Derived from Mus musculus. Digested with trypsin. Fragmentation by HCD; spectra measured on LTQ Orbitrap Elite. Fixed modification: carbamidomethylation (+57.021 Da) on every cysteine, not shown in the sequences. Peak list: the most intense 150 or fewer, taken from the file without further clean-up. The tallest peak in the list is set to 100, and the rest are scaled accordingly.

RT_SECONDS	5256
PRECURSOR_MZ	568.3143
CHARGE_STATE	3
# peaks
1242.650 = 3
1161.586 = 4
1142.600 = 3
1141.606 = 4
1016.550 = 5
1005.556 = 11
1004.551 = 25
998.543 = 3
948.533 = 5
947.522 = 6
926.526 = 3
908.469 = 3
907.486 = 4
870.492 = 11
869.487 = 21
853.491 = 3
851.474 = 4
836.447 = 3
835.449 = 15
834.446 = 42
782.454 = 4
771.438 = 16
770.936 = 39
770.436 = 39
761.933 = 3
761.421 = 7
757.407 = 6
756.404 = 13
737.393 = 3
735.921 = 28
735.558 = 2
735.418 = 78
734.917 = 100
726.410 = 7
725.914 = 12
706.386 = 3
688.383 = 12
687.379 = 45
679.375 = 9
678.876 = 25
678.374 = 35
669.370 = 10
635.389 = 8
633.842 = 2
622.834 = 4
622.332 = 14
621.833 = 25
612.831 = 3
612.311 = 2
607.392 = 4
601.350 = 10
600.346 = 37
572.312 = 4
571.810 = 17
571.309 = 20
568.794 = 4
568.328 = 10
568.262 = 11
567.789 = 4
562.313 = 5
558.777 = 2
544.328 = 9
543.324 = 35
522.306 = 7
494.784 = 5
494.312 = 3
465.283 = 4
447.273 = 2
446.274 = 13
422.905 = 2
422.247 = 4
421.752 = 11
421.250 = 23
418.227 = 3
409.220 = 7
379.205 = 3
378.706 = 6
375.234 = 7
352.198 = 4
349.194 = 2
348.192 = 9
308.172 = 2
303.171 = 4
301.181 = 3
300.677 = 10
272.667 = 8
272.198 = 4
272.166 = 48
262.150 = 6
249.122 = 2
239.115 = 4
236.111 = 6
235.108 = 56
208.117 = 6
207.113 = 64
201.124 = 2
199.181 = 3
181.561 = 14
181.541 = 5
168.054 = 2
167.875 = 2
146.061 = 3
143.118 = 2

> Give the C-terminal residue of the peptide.
R (arginine).

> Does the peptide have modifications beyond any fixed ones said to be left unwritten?
No.

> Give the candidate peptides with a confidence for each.
- YAILTHGIFSGPAISR (0.99)

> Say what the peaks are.
  201.124 internal-IS
  207.113 a2
  208.117 a2 13C
  235.108 b2
  236.111 b2 13C
  239.115 internal-TH
  262.150 y2
  272.166 y5(2+)
  272.667 y5(2+) 13C
  300.677 y6(2+)
  301.181 y6(2+) 13C
  308.172 internal-HGI
  348.192 b3
  349.194 b3 13C
  352.198 internal-LTH
  375.234 y3
  378.706 b7(2+)
  379.205 b7(2+) 13C
  409.220 internal-LTHG
  446.274 y4
  447.273 y4 13C
  465.283 internal-ILTH
  543.324 y5
  544.328 y5 13C
  571.309 y11(2+)
  571.810 y11(2+) 13C
  572.312 y11(2+) 13C2
  600.346 y6
  601.350 y6 13C
  612.831 y12-18(2+)
  621.833 y12(2+)
  622.332 y12(2+) 13C
  622.834 y12(2+) 13C2
  669.370 y7-18
  678.374 y13(2+)
  678.876 y13(2+) 13C
  679.375 y13(2+) 13C2
  687.379 y7
  688.383 y7 13C
  725.914 y14-18(2+)
  726.410 y14-18(2+) 13C
  734.917 y14(2+)
  735.418 y14(2+) 13C
  735.921 y14(2+) 13C2
  756.404 b7
  757.407 b7 13C
  770.436 y15(2+)
  770.936 y15(2+) 13C
  771.438 y15(2+) 13C2
  834.446 y8
  835.449 y8 13C
  836.447 y8 13C2
  851.474 b8-18
  869.487 b8
  870.492 b8 13C
  947.522 y9
  948.533 y9 13C
  998.543 b9-18
  1004.551 y10
  1005.556 y10 13C
  1016.550 b9
  1141.606 y11
  1142.600 y11 13C
  1242.650 y12

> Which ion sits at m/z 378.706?
The peak at m/z 378.706 comes from b7(2+), that is, the first 7 residues (YAILTHG), charge 2+.